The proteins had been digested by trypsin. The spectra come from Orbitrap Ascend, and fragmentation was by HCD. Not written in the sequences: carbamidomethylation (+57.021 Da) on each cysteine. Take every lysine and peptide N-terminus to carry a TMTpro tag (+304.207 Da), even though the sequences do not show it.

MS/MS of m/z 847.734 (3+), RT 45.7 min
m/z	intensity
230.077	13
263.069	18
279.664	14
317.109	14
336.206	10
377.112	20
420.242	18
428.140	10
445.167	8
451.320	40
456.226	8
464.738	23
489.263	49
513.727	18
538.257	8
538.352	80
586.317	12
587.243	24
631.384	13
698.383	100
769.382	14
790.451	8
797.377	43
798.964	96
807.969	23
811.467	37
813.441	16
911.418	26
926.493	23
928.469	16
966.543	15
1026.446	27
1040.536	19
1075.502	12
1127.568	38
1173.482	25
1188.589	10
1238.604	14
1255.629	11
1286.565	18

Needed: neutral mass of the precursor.
2540.180 Da, the result of (m/z minus 1.00728) times 3.

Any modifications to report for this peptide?
Yep: phosphorylation on S2 and oxidation on M7.

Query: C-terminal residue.
Lysine, i.e. K.

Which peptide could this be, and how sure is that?
DS[+79.9663]PLNDM[+15.9949]IQSNDLCSK, probability 99%

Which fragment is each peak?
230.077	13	ND internal
263.069	18	DM[+15.9949] internal
279.664	14	?
317.109	14	SND internal
336.206	10	?
377.112	20	NDM[+15.9949] internal
420.242	18	b1
428.140	10	?
445.167	8	QSND internal
451.320	40	y1
456.226	8	?
464.738	23	?
489.263	49	b2-H3PO4
513.727	18	?
538.257	8	?
538.352	80	y2
586.317	12	b3-H3PO4
587.243	24	b2
631.384	13	?
698.383	100	y3
769.382	14	a4
790.451	8	?
797.377	43	b4
798.964	96	?
807.969	23	?
811.467	37	y4
813.441	16	b5-H3PO4
911.418	26	b5
926.493	23	y5
928.469	16	b6-H3PO4
966.543	15	?
1026.446	27	b6
1040.536	19	y6
1075.502	12	b7-H3PO4
1127.568	38	y7
1173.482	25	b7
1188.589	10	b8-H3PO4
1238.604	14	y8-NH3
1255.629	11	y8
1286.565	18	b8

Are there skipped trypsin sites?
None.